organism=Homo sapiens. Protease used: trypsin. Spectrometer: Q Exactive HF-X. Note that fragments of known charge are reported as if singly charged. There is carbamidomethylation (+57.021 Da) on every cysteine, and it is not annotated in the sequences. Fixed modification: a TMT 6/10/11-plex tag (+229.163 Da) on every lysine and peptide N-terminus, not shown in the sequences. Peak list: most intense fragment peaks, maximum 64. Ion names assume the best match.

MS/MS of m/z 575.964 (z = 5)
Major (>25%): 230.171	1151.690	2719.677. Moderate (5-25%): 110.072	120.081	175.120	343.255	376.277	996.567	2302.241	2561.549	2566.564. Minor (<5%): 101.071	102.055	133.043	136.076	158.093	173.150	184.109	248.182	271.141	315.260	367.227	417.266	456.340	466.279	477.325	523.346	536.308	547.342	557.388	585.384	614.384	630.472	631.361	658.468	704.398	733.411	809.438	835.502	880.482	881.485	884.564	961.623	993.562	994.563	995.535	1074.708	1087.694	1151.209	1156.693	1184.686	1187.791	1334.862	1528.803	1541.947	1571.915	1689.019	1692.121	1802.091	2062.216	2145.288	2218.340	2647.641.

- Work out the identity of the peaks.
  y1+ (376.277), y4+ (547.342), y6+ (961.623), y7+ (1074.708), y8+ (1187.791), y9+ (1334.862), y10+ (1692.121), y14+ (2218.340), b2+ (658.468), b4+ (884.564), b6+ (1184.686), b7+ (1541.947), b8+ (1689.019), b9+ (1802.091), a2+ (630.472), a6+ (1156.693), imm. E (102.055), imm. H (110.072), imm. F (120.081), imm. Y (136.076), cleaved tag (230.171)

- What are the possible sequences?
  1. AKPEYHKFLIGKGGGK, probability 99%